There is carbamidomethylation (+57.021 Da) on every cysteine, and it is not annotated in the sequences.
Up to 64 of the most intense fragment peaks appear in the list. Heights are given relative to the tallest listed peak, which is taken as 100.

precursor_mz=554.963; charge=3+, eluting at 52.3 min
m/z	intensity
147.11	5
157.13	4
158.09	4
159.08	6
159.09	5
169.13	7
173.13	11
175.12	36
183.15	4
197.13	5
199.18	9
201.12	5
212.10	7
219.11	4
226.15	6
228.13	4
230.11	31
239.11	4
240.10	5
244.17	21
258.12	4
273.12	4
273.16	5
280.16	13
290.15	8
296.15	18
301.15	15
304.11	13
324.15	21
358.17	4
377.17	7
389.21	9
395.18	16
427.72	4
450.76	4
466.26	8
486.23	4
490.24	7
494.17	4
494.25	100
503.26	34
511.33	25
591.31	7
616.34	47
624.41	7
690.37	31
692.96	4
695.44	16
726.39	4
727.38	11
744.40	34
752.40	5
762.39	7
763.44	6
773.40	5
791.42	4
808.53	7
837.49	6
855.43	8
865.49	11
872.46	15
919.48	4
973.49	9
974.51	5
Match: HWAVPVTQQLNVDR, firm, 99%
PTMs: none; Formula: C74H115N23O21; Backbone bonds with an ion: 12 of 13; Taxon: Bos taurus
Annotation: y_1-NH3 = 158.09, immonium W = 159.09, int(VP-CO) = 169.13, int(VT-CO) = 173.13, y_1 = 175.12, int(VP) = 197.13, int(VT) = 201.12, int(LN) = 228.13, int(WA) = 258.12, y_2-NH3 = 273.12, y_2 = 290.15, b_5++ = 296.15, b_2 = 324.15, int(TQQ) = 358.17, b_3-H2O = 377.17, y_3 = 389.21, b_3 = 395.18, y_7-H2O++ = 427.72, a_4 = 466.26, y_4-NH3 = 486.23, b_4 = 494.25, y_4 = 503.26, b_5 = 591.31, y_5 = 616.34, b_6 = 690.37, y_6-H2O = 726.39, y_6-NH3 = 727.38, y_6 = 744.40, b_7-H2O = 773.40, b_7 = 791.42, y_7-NH3 = 855.43, y_7 = 872.46, b_8 = 919.48
Likely interfering peptide: SAAAIALPPVAK (2+, m/z 554.84): y_1 = 147.11, b_2 = 159.08, b_3 = 230.11, b_4 = 301.15, y_5 = 511.33, y_6 = 624.41, y_7 = 695.44, y_8 = 808.53

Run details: In terms of species, the sample is from Bos taurus. Recorded for this sample: material: anterior pituitary; treatment: high plane of nutrition; time: 21 weeks of age. The digestion used trypsin. Acquired on Q Exactive HF with HCD.